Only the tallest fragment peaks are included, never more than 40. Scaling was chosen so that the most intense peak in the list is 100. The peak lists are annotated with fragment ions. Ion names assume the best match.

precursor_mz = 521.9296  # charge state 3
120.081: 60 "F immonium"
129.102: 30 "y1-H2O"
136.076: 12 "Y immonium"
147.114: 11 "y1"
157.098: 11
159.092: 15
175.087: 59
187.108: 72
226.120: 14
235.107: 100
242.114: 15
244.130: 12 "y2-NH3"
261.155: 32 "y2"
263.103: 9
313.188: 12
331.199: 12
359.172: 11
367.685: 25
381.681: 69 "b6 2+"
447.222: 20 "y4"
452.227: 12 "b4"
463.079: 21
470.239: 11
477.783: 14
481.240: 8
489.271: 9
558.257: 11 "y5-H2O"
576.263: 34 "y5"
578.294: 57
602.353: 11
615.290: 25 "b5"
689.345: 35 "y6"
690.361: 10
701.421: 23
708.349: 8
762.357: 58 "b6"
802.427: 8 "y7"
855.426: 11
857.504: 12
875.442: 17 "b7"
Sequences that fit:
  SLHNYFLLEADNK (99%)
Modifications: none
Intensity explained: 45%
Backbone bonds with an ion: 8 of 12
From protein: glucan endo-1,3-beta-D-glucosidase (AO090003000923, Q2UK76)
Residues: 586-598
Species: Aspergillus oryzae
Order taken from the database: S1-N4, A10-D11

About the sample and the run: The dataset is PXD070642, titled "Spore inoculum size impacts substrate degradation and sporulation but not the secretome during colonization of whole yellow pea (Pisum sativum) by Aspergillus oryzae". Species listed for the study: Lathyrus oleraceus and Aspergillus oryzae RIB40. Sample conditions: material: aqueous extract of colonized pea; time: 7 days; medium: whole yellow pea (solid-state fermentation). Proteolysis was carried out with trypsin. Spectra were acquired on Orbitrap Exploris 480.